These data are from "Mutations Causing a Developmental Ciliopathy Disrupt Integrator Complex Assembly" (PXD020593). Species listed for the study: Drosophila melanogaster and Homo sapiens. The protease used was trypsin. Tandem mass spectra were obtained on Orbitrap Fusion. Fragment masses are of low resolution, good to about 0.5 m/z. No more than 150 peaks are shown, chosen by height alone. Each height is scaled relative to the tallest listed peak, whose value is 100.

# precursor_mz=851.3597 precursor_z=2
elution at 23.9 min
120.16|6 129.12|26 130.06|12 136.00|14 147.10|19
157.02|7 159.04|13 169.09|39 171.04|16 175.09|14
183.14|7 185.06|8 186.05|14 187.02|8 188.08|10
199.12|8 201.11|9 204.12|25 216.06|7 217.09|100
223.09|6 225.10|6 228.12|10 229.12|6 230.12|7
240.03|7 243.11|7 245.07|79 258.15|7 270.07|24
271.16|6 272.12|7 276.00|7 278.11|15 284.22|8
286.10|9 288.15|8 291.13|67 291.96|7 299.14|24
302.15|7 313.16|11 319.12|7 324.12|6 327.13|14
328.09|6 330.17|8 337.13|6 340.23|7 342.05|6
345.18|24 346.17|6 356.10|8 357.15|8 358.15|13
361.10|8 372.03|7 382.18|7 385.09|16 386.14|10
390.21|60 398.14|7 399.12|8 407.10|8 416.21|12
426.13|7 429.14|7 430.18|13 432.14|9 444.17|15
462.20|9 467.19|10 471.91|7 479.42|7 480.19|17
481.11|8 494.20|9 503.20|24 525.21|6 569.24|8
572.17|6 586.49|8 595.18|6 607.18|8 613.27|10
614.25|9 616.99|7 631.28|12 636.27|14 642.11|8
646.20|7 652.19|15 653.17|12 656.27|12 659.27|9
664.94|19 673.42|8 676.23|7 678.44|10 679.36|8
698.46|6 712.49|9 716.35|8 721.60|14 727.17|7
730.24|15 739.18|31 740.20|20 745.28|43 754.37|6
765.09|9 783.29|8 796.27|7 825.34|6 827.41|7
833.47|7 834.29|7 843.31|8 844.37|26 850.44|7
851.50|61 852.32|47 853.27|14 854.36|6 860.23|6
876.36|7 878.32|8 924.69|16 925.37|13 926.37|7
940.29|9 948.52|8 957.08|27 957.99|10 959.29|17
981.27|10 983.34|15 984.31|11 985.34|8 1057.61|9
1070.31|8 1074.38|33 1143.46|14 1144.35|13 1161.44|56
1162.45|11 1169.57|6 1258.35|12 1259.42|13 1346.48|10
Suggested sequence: SSLGVDC[Carbamidomethyl]MLSGDSDMK (0.90)
Elemental formula: C66H112N18O28S3 | Theoretical neutral mass: 1700.7056 Da | Intensity explained: 17% | Bonds covered: 11 of 15 | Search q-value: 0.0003 | Order not fixed by the main ion series: M8-L9, S13-D14, M15-K16
Peak identities:
y2 278.11
y4 480.19
y5 595.18
y6 652.19
y7 739.18
y9 983.34
y10 1143.46
y10^2 572.17
y11 1258.35
b2 175.09
b3 288.15
b4 345.18
b5 444.17
y1-H2O 129.12
y4-H2O 462.20
b2-H2O 157.02
b3-H2O 270.07
b4-H2O 327.13
b5-H2O 426.13
a5 416.21
y1 or a2 147.10
y4 13C 481.11
y9 13C 984.31
y10 13C 1144.35